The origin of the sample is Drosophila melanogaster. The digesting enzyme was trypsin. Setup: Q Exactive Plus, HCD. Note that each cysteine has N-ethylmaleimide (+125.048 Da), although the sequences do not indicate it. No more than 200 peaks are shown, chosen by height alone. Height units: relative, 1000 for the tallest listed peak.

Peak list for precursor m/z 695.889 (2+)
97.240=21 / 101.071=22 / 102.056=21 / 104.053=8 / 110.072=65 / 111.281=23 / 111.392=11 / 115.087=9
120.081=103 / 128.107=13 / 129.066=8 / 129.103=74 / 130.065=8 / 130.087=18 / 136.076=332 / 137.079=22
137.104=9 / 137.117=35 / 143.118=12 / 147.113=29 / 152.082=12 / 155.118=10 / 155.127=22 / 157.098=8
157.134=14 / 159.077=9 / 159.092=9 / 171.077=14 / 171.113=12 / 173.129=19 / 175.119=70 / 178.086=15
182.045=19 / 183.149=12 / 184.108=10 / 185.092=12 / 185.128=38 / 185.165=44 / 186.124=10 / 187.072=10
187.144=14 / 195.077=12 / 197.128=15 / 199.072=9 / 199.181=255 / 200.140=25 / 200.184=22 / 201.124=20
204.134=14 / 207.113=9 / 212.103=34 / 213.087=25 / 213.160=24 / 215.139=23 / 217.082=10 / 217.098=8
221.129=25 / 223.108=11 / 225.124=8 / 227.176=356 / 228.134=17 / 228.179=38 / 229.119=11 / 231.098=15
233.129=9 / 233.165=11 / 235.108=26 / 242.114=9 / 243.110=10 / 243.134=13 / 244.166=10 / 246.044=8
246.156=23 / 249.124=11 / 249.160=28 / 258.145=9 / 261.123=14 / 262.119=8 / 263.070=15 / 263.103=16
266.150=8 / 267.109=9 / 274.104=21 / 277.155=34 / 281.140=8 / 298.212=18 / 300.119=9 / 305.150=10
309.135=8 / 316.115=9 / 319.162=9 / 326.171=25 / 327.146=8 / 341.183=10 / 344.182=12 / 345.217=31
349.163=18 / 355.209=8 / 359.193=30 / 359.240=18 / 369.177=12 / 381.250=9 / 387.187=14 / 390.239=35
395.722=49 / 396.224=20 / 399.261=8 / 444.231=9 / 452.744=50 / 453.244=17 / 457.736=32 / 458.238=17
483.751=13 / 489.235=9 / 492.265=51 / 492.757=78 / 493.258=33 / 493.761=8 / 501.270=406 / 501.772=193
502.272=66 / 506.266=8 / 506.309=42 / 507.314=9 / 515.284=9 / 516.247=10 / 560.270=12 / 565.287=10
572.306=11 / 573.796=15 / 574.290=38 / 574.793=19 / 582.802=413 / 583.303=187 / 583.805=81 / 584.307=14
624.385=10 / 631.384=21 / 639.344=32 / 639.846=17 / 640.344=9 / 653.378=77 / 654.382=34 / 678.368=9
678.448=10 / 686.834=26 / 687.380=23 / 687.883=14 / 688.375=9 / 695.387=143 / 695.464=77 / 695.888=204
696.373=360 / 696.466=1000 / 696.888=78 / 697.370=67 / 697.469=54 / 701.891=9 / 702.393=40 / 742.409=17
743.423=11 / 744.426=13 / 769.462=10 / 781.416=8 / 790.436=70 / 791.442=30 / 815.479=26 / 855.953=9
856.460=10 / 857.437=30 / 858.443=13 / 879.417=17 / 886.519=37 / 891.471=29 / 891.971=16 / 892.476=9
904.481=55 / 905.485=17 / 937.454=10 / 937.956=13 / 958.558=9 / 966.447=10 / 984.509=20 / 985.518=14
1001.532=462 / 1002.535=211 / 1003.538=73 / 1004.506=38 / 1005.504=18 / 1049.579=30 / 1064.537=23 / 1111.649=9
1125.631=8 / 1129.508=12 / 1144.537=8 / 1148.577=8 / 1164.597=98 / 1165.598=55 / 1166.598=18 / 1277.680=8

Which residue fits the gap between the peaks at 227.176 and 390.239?
Delta = 163.063; match: tyrosine (Y) (residue mass 163.063).

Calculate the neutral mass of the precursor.
1389.763 Da [(m/z − 1.00728) × 2].

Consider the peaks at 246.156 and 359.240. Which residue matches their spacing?
Between the peaks lies a gap of 113.084, matching leucine or isoleucine (L/I), for which the residue mass is 113.084.

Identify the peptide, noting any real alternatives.
LLYPNHFFLAR
ID confidence: 99%
Close rivals: none in contention

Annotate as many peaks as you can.
110.072 (imm. H), 120.081 (imm. F), 136.076 (imm. Y), 137.079 (imm. Y 13C), 157.134 (int. LA-CO), 175.119 (y1), 184.108 (int. PN-CO), 185.128 (int. LA), 199.181 (a2), 200.184 (a2 13C), 212.103 (int. PN), 227.176 (b2), 228.179 (b2 13C), 233.129 (int. YP-CO), 246.156 (y2), 249.160 (int. LY-CO), 261.123 (int. YP), 277.155 (int. LY), 349.163 (int. PNH), 359.240 (y3), 390.239 (b3), 395.722 (y6++), 396.224 (y6++ 13C), 444.231 (y7-NH3++), 452.744 (y7++), 453.244 (y7++ 13C), 492.757 (y8-NH3++), 493.258 (y8-NH3++ 13C), 493.761 (y8-NH3++ 13C2), 501.270 (y8++), 501.772 (y8++ 13C), 502.272 (y8++ 13C2), 506.309 (y4), 507.314 (y4 13C), 574.290 (y9-NH3++), 574.793 (y9-NH3++ 13C), 582.802 (y9++), 583.303 (y9++ 13C), 583.805 (y9++ 13C2), 584.307 (y9++ 13C3), 639.344 (y10++), 639.846 (y10++ 13C), 640.344 (y10++ 13C2), 653.378 (y5), 654.382 (y5 13C), 695.888 (precursor++), 790.436 (y6), 791.442 (y6 13C), 904.481 (y7), 905.485 (y7 13C), 984.509 (y8-NH3), 985.518 (y8-NH3 13C), 1001.532 (y8), 1002.535 (y8 13C), 1003.538 (y8 13C2), 1164.597 (y9), 1165.598 (y9 13C), 1166.598 (y9 13C2), 1277.680 (y10)
Likely also present: ETLYAISFLHAK/2 at m/z 696.88, with 147.113 (y1), 231.098 (b2), 344.182 (b3), 355.209 (y3), 702.393 (y6), 815.479 (y7), 886.519 (y8), 1049.579 (y9)